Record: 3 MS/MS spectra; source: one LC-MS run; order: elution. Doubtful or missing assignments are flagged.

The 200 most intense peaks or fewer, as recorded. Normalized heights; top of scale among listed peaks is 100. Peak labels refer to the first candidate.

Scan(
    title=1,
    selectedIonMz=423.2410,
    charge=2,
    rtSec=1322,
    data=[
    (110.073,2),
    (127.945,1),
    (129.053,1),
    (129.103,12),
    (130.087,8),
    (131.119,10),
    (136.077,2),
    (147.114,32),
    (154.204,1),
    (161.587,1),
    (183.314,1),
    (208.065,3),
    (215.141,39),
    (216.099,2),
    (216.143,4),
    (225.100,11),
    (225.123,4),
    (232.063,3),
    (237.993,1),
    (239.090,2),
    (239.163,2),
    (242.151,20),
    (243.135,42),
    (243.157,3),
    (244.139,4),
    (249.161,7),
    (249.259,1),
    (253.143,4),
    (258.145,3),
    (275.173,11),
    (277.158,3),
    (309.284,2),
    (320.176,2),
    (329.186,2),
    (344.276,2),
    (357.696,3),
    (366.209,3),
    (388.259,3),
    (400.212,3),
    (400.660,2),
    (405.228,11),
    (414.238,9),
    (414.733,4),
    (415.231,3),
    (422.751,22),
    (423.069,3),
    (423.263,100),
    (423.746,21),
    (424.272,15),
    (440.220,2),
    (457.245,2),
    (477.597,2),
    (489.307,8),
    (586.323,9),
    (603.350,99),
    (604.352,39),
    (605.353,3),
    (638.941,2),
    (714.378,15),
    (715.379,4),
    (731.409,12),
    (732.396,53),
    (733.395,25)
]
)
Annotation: {"147.114": "y1 +K", "275.173": "y2 +Q", "388.259": "y3 +L", "489.307": "y4 +T", "603.350": "y5 +N", "731.409": "y6 +Q", "366.209": "y6++", "242.151": "b2 +IQ", "457.245": "b4 +NT", "129.103": "y1-H2O", "130.087": "y1-NH3", "258.145": "y2-NH3", "586.323": "y5-NH3", "714.378": "y6-NH3", "357.696": "y6-NH3++", "225.123": "b2-NH3", "440.220": "b4-NH3", "414.238": "prec-NH3++", "422.751": "prec++", "215.141": "int TL", "216.099": "int NT", "329.186": "int NTL", "216.143": "int TL iso1", "243.157": "b2 iso1", "604.352": "y5 iso1", "605.353": "y5 iso2", "715.379": "y6-NH3 iso1"}
Peptide call: IQNTLQK as its M+1 isotope, 50%; IQ(+0.98)NTLQK, 35%
The 1 Da shift has two readings: isotope or deamidation.
From protein: Coagulation factor XI (F11, P03951)
Taxon: Homo sapiens

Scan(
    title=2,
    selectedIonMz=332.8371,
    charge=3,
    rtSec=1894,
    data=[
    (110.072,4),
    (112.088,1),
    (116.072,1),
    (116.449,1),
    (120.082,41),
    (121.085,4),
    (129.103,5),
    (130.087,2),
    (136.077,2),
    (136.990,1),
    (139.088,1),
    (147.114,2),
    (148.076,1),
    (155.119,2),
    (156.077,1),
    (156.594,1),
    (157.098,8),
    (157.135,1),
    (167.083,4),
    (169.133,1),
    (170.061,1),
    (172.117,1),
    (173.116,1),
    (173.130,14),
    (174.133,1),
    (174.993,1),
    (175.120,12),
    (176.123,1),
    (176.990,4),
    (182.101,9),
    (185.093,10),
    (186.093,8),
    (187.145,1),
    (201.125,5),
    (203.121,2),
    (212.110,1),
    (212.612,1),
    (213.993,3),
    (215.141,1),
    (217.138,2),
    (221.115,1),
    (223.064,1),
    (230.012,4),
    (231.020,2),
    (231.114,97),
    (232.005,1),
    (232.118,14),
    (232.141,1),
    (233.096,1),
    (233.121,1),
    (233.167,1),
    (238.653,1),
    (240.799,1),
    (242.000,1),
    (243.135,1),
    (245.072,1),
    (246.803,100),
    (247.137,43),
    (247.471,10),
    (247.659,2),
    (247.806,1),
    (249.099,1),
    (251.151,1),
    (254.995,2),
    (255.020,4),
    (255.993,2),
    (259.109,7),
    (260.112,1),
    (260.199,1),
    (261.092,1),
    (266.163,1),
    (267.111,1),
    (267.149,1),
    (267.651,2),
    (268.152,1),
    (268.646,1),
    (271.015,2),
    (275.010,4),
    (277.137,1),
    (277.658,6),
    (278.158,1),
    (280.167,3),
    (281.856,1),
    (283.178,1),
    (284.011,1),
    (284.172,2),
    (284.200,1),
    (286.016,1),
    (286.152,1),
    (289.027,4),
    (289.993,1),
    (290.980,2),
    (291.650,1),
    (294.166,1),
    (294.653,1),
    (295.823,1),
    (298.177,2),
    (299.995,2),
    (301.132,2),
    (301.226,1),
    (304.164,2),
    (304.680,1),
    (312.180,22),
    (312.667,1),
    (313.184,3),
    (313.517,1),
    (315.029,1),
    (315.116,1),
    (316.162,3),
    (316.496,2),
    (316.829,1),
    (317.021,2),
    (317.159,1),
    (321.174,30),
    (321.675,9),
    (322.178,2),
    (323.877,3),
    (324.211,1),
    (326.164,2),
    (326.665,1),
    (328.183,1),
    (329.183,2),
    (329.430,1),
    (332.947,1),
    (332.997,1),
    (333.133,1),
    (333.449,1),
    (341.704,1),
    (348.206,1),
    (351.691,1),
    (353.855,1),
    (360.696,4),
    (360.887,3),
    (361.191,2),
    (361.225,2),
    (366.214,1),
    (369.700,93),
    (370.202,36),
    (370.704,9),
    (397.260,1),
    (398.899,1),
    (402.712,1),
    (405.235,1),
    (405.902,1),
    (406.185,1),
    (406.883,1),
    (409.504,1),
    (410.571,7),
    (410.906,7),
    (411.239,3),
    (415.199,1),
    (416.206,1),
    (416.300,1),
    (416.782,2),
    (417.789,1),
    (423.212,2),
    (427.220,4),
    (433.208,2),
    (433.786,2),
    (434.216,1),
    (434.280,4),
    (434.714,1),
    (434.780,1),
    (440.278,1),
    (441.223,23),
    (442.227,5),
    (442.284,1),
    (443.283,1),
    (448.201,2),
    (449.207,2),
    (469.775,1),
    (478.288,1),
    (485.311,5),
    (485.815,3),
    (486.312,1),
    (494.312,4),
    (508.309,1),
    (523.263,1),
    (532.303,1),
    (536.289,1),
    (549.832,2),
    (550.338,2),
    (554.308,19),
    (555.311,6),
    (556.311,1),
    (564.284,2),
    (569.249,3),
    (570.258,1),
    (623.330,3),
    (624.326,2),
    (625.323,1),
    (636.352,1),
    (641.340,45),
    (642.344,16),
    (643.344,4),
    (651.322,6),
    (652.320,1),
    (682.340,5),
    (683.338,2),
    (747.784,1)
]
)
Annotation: {"175.120": "y1 +R", "312.180": "y2 +H", "156.594": "y2++", "441.223": "y3 +E", "221.115": "y3++", "554.308": "y4 +L", "277.658": "y4++", "641.340": "y5 +S", "321.174": "y5++", "369.700": "y6++ +P", "246.803": "y6+++", "295.823": "y7+++ +F", "259.109": "b2 +(-17.03)-QF", "423.212": "y3-H2O", "212.110": "y3-H2O++", "623.330": "y5-H2O", "360.696": "y6-H2O++", "361.191": "y6-NH3++", "231.114": "a2", "157.098": "int PS-CO", "167.083": "int PS-H2O", "173.130": "int SL-CO", "185.093": "int PS", "201.125": "int SL", "215.141": "int LE-CO", "243.135": "int LE", "249.099": "int EH-H2O", "267.111": "int EH", "280.167": "int PSL-H2O", "298.177": "int PSL", "427.220": "int PSLE", "564.284": "int PSLEH", "110.072": "imm H", "112.088": "imm R-NH3", "120.082": "imm F", "121.085": "imm F iso1", "174.133": "int SL-CO iso1", "176.123": "y1 iso1", "232.118": "a2 iso1", "233.121": "a2 iso2", "247.137": "y6+++ iso1", "247.471": "y6+++ iso2", "247.806": "y6+++ iso3", "260.112": "b2 iso1", "278.158": "y4++ iso1", "313.184": "y2 iso1", "321.675": "y5++ iso1", "322.178": "y5++ iso2", "370.202": "y6++ iso1", "370.704": "y6++ iso2", "442.227": "y3 iso1", "555.311": "y4 iso1", "556.311": "y4 iso2", "642.344": "y5 iso1", "643.344": "y5 iso2"}
Peptide call: (-17.03)-QFPSLEHR, 99%
Modifications: cyclisation to pyroglutamate on the N-terminus
Mass error: +7.0 ppm
Share of listed intensity explained: 77%
From protein: Coagulation factor XI (F11, P03951)
Taxon: Homo sapiens

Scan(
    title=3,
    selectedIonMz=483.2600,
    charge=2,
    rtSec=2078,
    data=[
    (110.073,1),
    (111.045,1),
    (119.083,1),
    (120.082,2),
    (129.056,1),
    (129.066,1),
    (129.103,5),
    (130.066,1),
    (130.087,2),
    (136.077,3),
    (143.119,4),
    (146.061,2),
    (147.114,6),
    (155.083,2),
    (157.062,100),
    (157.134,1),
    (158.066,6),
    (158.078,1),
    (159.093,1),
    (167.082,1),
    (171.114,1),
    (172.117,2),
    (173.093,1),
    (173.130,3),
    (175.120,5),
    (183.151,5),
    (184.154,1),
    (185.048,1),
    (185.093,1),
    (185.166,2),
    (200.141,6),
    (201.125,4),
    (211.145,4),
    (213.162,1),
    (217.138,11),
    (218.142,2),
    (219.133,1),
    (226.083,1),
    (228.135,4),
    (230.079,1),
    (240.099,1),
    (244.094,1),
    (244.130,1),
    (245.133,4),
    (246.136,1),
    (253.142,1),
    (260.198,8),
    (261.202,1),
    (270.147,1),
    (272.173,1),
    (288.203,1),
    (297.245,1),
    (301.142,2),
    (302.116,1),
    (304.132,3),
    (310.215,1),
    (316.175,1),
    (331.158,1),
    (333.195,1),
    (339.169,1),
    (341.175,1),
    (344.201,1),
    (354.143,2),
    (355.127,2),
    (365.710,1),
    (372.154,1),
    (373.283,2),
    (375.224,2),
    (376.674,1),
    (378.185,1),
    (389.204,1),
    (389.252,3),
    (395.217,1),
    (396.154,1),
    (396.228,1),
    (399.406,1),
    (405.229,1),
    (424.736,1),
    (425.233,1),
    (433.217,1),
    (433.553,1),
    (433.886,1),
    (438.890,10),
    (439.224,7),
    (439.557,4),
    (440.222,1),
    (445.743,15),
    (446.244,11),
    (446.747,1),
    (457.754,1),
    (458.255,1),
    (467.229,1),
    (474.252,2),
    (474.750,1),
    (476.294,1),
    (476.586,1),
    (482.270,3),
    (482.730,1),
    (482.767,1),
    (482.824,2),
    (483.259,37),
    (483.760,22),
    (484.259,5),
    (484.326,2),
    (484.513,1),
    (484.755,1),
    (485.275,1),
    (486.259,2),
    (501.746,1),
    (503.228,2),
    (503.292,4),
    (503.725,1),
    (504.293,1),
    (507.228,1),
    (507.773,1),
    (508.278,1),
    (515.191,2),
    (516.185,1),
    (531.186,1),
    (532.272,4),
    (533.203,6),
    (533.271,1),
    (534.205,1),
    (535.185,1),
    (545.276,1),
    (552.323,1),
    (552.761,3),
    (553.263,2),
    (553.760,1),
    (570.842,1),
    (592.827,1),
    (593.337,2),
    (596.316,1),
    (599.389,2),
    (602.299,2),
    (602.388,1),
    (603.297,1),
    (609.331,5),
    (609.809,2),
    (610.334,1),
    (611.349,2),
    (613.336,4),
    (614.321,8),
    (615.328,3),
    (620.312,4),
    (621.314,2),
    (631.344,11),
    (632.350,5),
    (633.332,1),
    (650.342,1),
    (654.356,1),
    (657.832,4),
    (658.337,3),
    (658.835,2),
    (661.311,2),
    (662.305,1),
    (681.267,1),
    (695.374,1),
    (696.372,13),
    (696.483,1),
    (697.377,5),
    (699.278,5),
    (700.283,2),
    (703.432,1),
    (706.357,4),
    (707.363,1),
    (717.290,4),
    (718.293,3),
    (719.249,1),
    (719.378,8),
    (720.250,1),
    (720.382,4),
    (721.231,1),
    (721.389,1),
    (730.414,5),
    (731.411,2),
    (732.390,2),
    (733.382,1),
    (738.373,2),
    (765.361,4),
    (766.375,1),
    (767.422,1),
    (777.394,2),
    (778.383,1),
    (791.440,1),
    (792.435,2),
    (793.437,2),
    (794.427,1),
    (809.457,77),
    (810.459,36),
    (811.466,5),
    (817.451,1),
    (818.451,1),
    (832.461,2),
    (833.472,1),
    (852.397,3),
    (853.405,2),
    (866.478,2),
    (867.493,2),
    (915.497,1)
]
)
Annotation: {"175.120": "y1 +R", "288.203": "y2 +L", "389.252": "y3 +T", "696.372": "y6 +SGY", "809.457": "y7 +I", "405.229": "y7++", "866.478": "y8 +G", "157.062": "b2 +(+42.01)-GG", "270.147": "b3 +I", "791.440": "y7-H2O", "792.435": "y7-NH3", "396.228": "y7-H2O++", "424.736": "y8-H2O++", "339.169": "b4-H2O", "129.066": "a2", "474.252": "prec-H2O++", "483.259": "prec++", "143.119": "int GI-CO", "171.114": "int GI", "173.130": "int IS-CO", "201.125": "int IS", "136.077": "imm Y", "158.066": "b2 iso1", "474.750": "prec-H2O++ iso1", "483.760": "prec++ iso1", "484.259": "prec++ iso2", "697.377": "y6 iso1", "793.437": "y7-NH3 iso1", "810.459": "y7 iso1", "811.466": "y7 iso2"}
Peptide call: (+42.01)-GGISGYTLR, 99%
Modifications: acetylation on the N-terminus
Mass error: +7.9 ppm
Share of listed intensity explained: 51%
From protein: Coagulation factor XI (F11, P03951)
Taxon: Homo sapiens

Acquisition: Material from Homo sapiens was analysed. Proteins were subjected to digestion with trypsin. Fragmented using HCD.